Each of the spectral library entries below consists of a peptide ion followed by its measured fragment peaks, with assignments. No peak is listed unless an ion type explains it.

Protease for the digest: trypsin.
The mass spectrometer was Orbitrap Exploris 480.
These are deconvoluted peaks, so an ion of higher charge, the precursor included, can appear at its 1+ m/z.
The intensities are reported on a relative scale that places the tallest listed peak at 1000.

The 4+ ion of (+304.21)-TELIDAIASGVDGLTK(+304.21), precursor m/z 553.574
159.076 (40) "internal AS"
185.128 (34) "internal AI"
229.118 (101) "internal ID"
244.128 (27) "internal SGV"
272.123 (44) "internal GVD"
276.686 (29) "y2(2+)"
286.139 (39) "internal DGL"
300.154 (56) "internal IDA"
305.213 (25) "cleaved tag"
342.201 (58) "internal LID"
352.734 (38) "y4-18(2+)"
359.155 (24) "internal SGVD"
406.260 (40) "b1"
410.247 (61) "y5-18(2+)"
451.319 (453) "y1"
488.293 (26) "y7-18(2+)"
535.303 (517) "b2"
620.391 (51) "a3"
648.387 (1000) "b3"
648.429 (16) "y3-17"
704.461 (56) "y4-18"
722.471 (79) "y4"
761.471 (124) "b4"
819.482 (35) "y5-18"
837.498 (106) "y5"
876.496 (347) "b5"
947.531 (435) "b6"
Confidence: high

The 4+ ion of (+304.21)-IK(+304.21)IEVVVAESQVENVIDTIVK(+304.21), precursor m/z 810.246
244.092 (91) "internal EN"
343.160 (85) "internal VEN"
451.318 (393) "y1"
550.387 (1000) "y2"
839.027 (72) "b10(2+)"
879.548 (97) "y5"
894.044 (124) "b11-18(2+)"
1191.789 (263) "b5"
1290.861 (685) "b6"
1389.930 (726) "b7"
1460.967 (739) "b8"
1590.008 (622) "b9"
1659.028 (148) "b10-18"
2246.321 (290) "b15"
Confidence: high